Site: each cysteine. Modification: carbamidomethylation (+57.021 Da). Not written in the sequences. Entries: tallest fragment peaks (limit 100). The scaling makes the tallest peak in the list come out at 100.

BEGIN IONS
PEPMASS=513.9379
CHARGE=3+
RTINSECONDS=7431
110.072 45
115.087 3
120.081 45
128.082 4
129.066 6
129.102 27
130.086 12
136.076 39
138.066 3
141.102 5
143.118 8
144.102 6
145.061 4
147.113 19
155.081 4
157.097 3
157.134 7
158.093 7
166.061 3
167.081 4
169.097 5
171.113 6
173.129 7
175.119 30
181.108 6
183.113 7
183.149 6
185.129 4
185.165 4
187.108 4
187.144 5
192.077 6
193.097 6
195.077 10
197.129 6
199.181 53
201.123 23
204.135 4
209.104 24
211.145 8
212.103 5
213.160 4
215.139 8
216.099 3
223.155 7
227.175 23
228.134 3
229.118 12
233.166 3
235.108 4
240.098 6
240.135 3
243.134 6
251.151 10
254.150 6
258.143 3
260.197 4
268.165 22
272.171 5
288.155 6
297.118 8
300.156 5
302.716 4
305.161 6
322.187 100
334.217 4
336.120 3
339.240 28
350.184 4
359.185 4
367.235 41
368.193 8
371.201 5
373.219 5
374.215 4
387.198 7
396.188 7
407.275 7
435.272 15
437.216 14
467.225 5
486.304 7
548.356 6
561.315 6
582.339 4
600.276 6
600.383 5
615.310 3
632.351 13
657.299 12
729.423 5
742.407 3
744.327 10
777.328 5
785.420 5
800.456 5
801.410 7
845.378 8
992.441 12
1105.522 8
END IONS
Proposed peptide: ILAHLFTSGYDFR (very high, 99%)
Calculated mass: 1538.7882 Da; Mass error: +2.4 ppm; Backbone bonds with an ion: 10 of 12; Protein: Glutamate-gated chloride channel alpha (glc-1, G5EBR3); Location: 66-78; Observed mass: 1538.792 Da; Order taken from the database: A3-H4
Fragment annotation:
* 322.19 = y2
* 199.18 = a2
* 110.07 = imm(H)
* 120.08 = imm(F)
* 136.08 = imm(Y)
* 175.12 = y1
* 209.10 = int. AH
* 227.18 = b2
* 435.27 = b4
* 437.22 = y3
* 657.30 = y5
* 992.44 = y8
* 251.15 = int. HL
* 744.33 = y6
* 1105.52 = y9
* 845.38 = y7
* 158.09 = y1-NH3
* 407.28 = a4
* 223.16 = int. HL-CO
* 157.13 = int. LA-CO
* 600.28 = y4
* 305.16 = y2-NH3
* 548.36 = b5
* 181.11 = int. AH-CO
* 185.13 = int. LA
* 145.06 = int. SG
* 336.12 = int. GYD

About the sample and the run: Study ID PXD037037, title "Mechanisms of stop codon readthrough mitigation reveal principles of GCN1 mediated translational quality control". The study covers Caenorhabditis elegans and Homo sapiens. The peptides come from proteins digested with trypsin. Mass spectrometer: Q Exactive HF. Fragmentation method: HCD.